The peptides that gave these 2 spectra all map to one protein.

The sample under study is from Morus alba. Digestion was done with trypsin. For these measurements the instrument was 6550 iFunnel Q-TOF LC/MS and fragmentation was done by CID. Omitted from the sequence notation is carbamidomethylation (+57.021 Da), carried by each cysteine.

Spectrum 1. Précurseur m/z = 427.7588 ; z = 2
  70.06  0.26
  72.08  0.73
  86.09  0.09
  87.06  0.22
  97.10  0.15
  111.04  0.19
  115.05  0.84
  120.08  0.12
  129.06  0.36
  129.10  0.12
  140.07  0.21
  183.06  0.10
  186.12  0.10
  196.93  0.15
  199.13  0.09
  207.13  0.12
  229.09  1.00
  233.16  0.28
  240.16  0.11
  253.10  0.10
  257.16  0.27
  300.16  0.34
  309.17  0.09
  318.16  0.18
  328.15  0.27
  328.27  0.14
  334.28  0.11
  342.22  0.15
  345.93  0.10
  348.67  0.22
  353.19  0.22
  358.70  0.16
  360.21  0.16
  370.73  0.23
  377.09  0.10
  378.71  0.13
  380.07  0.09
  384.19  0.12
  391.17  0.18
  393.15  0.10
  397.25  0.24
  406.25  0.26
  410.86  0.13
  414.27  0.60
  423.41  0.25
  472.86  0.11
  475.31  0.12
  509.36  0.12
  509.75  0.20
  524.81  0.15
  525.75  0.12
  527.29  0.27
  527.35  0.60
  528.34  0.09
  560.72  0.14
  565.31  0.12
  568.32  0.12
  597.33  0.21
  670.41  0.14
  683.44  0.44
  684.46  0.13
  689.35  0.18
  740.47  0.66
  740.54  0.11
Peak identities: y4 = 414.27, y5 = 527.35, y7 = 683.44, y7++ = 342.22, y8 = 740.47, y8++ = 370.73, b1 = 115.05, b3 = 229.09, y1-H2O = 129.10, y4-NH3 = 397.25, a1 = 87.06, Imm-P = 70.06, Imm-V = 72.08, Imm-L/I = 86.09
Call: (+43.01)-AGGVLPGIK, very likely

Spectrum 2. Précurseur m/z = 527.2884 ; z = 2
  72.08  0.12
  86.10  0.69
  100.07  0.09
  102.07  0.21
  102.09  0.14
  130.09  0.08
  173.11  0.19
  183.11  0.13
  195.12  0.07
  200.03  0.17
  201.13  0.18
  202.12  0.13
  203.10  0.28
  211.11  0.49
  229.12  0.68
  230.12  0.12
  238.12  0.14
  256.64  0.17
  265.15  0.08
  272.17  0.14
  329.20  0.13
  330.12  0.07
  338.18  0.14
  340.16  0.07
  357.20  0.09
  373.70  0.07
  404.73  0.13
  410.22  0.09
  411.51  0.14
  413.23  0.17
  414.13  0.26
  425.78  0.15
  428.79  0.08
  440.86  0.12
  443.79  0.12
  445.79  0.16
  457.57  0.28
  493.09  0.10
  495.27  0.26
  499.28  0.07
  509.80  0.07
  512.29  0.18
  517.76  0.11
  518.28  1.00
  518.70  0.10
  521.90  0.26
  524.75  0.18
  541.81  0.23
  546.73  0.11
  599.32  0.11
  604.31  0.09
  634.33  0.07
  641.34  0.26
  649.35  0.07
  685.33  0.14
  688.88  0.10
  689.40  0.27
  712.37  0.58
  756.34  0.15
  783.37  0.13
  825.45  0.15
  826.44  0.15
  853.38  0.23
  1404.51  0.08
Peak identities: y4 = 512.29, y5 = 641.34, y6 = 712.37, y7 = 825.45, b2 = 229.12, b4 = 413.23, y4-NH3 = 495.27, b2-H2O = 211.11, precursor-H2O++ = 518.28, internal HTV = 338.18, Imm-V = 72.08, Imm-L/I = 86.10
Call: EVIAEHTVR, near certain

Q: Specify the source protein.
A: Fructose-bisphosphate aldolase (L484_013807, W9R450, Morus notabilis).

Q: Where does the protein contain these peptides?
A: AGGVLPGIK (95-103), EVIAEHTVR (241-249).

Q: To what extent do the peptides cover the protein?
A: 18/358 residues (5%).